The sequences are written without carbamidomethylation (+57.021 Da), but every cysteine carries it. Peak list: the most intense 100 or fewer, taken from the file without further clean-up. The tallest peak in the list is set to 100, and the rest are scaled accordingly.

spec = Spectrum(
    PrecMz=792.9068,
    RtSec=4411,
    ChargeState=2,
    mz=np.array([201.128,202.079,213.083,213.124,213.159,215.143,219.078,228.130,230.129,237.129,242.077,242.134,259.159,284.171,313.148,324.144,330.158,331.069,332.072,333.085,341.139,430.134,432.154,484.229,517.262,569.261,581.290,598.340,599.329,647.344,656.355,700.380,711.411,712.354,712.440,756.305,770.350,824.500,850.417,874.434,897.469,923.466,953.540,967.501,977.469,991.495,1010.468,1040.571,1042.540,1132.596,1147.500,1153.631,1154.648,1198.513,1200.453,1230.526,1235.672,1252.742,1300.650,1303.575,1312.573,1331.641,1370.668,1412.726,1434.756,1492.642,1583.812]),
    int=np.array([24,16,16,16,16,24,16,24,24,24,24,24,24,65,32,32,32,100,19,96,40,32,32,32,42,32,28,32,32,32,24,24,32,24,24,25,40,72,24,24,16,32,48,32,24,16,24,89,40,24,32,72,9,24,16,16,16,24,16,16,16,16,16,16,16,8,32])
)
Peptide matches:
* DGCVLSELINSLHK	0.99
Modifications: only the fixed ones | Formula: C67H113N19O23S | Calculated monoisotopic mass: 1583.7977 Da | Precursor error: +0.8 ppm | Bonds covered: 7 of 13 | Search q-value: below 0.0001 | Neutral mass: 1583.799 Da
Peak assignments: 333.085 is b(3), 1040.571 is y(9), 824.500 is y(7), 284.171 is y(2), 953.540 is y(8), 711.411 is y(6), 432.154 is b(4)

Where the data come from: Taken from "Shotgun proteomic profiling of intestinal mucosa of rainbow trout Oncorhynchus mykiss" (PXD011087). Species sampled: Oncorhynchus mykiss. Peptides were produced with trypsin as the protease. MS used: TripleTOF 5600.